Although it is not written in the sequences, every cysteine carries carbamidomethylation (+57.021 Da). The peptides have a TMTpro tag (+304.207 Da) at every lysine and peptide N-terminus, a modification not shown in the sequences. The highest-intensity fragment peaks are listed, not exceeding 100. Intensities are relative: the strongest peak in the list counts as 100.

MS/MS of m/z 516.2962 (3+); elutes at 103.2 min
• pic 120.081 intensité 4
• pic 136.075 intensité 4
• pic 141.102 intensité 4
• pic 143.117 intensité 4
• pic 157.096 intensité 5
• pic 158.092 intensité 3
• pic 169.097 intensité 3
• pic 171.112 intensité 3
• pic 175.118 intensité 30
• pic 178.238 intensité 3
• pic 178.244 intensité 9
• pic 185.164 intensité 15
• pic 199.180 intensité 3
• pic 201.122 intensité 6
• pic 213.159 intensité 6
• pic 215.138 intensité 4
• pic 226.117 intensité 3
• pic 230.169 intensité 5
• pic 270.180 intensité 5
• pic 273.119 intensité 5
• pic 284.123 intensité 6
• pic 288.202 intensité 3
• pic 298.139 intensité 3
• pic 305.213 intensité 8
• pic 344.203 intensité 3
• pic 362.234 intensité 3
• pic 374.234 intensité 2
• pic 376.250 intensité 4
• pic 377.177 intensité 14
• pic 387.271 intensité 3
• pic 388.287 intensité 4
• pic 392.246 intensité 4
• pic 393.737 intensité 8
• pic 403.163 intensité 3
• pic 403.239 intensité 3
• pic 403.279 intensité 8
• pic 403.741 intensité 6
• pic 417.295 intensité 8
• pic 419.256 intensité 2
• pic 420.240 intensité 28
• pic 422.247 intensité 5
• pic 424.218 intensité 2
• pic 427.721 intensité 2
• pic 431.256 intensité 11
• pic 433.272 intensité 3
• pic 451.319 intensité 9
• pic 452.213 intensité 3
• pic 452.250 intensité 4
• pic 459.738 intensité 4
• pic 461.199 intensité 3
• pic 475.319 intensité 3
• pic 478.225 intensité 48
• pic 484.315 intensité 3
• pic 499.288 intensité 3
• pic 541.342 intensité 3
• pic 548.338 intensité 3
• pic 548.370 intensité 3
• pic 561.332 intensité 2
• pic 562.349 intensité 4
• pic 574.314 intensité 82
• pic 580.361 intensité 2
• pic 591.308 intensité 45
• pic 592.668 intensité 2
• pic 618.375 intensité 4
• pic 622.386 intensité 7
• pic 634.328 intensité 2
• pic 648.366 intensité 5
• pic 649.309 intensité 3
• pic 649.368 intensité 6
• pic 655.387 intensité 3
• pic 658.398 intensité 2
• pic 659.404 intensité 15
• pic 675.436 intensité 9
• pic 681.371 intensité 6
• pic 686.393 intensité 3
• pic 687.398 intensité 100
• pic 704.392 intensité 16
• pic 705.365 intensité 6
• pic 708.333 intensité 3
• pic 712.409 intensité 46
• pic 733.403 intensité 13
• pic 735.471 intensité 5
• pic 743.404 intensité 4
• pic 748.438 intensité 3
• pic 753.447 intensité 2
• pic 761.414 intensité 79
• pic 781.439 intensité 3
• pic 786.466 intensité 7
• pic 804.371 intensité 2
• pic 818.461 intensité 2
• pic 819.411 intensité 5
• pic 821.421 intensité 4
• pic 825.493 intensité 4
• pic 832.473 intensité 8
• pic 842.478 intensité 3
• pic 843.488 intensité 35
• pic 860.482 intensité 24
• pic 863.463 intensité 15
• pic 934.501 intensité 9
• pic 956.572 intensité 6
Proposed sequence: DPGIVGLLTSDR 0.99
Mods: only the fixed ones
Precursor error: -1.3 ppm
Bond coverage: 10 of 11
From protein: N-acetylglucosamine-6-phosphate deacetylase (AMDHD2, Q9Y303)
Organism: Homo sapiens
Assigned peaks: int. GI-CO 143.117, int. VG 157.096, y1-NH3 158.092, int. GI 171.112, y1 175.118, int. IV-CO 185.164, int. IV 213.159, int. LT 215.138, int. GIV 270.180, y2-NH3 273.119, tag ion 305.213, y10+++ 344.203, y3 377.177, a1 392.246, b1 420.240, y4-NH3 461.199, y4 478.225, b3 574.314, y5 591.308, a4 659.404, b4 687.398, y6 704.392, y7-H2O 743.404, y7 761.414, b5 786.466, y8-H2O 842.478, b6 843.488, y8 860.482, b7 956.572

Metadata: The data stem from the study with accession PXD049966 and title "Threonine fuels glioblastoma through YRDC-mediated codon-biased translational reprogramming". Species of origin: Homo sapiens. The digest was prepared with trypsin. These are HCD spectra acquired on Orbitrap Fusion Lumos.